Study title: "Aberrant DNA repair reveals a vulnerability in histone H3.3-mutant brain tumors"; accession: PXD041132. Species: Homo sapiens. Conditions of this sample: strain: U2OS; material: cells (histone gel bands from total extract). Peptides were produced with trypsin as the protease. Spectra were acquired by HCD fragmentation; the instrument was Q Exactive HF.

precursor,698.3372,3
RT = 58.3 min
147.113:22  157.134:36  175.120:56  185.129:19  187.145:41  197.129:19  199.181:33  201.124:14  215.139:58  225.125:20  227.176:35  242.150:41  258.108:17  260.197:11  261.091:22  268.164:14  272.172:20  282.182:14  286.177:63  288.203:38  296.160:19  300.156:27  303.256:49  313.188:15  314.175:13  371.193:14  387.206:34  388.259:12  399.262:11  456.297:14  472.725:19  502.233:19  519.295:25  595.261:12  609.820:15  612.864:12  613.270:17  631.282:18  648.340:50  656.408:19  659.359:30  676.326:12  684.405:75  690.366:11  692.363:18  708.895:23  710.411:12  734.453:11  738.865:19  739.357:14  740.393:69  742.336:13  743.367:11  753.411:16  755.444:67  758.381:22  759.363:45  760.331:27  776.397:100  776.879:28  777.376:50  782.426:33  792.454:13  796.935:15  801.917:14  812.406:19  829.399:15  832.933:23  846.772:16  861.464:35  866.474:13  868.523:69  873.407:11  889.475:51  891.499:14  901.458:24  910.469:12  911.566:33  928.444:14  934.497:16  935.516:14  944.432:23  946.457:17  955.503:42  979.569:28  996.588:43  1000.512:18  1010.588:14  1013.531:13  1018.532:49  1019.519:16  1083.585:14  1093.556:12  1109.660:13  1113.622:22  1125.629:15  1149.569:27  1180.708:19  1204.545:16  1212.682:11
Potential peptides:
* AMK[Propionyl]DEEK[Propionyl]MELQEMQLK	45%
* AMK[Propionyl]DEEK[Propionyl]MEIQEMQLK	45%
Explained peaks (first sequence): {"147.113": "y1", "260.197": "y2", "388.259": "y3", "519.295": "y4", "648.340": "y5", "776.397": "y6", "889.475": "y7", "1018.532": "y8", "1149.569": "y9", "387.206": "b3", "502.233": "b4", "631.282": "b5", "760.331": "b6", "944.432": "b7", "472.725": "b7²⁺", "1204.545": "b9", "758.381": "y6-H2O", "759.363": "y6-NH3", "1000.512": "y8-H2O", "613.270": "b5-H2O", "371.193": "ELQ internal"}